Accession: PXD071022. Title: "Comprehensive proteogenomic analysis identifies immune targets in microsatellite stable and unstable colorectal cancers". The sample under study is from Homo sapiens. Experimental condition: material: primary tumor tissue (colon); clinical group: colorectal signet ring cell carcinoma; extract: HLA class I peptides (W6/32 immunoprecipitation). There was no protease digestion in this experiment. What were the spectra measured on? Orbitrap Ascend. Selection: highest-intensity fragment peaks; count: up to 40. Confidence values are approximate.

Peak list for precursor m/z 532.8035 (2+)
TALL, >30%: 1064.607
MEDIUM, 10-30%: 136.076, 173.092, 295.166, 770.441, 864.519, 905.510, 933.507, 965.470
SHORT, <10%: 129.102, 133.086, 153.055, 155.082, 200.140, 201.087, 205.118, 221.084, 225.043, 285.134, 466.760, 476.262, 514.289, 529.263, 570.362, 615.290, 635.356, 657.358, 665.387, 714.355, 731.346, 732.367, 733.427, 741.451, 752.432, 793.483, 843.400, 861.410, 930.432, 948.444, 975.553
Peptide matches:
#1 AEAKEKIYL (confidence 99%)
Molecular formula: C49H81N11O15 | Monoisotopic mass: 1063.5914 Da | Matched intensity: 38% | Bond coverage: 7 of 8 | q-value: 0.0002 | From protein: Leucine--tRNA ligase, cytoplasmic (LARS1, Q9P2J5) | Position in protein: 461-469 | Precursor neutral mass: 1063.592 Da | Stretches of unproven order: A1-E2
Peak annotations: 295.166 -> y2, 665.387 -> y5, 793.483 -> y6, 864.519 -> y7, 201.087 -> b2, 529.263 -> b5, 657.358 -> b6, 770.441 -> b7, 933.507 -> b8, 975.553 -> y8-18, 752.432 -> b7-18, 173.092 -> a2, 905.510 -> a8, 136.076 -> Y immonium